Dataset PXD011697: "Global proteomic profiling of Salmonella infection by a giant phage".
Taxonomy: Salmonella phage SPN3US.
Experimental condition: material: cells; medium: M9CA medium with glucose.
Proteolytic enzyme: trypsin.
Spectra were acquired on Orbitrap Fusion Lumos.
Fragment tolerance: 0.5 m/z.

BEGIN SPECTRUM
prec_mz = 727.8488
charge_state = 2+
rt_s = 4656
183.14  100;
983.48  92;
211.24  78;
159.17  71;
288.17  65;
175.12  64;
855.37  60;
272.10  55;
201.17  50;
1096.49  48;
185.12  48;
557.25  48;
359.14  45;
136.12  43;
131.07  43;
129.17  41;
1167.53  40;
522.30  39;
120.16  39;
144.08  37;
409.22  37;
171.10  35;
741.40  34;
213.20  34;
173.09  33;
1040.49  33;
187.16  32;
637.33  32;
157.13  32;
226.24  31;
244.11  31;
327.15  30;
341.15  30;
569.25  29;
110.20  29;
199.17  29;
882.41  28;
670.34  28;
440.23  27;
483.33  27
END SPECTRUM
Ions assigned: 120.16 is imm. F, 131.07 is a2+, 157.13 is y1-H2O+, 159.17 is b2+, 175.12 is y1+, 288.17 is b3+, 341.15 is b4-H2O+, 359.14 is b4+, 409.22 is y3+, 483.33 is y7-H2O++, 522.30 is y4+, 637.33 is y5+, 855.37 is y6+, 983.48 is y7+, 1096.49 is y8+, 1167.53 is y9+
Candidate: SAEALQW[+31.9898]DLSFR
P(correct): 90%
Molecular formula: C64H95N17O22; Calculated monoisotopic mass: 1453.6838 Da; Error: -0.5 ppm; Bond coverage: 9 of 11; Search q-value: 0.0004; Residues whose order the peaks leave open: S1-A2, S10-F11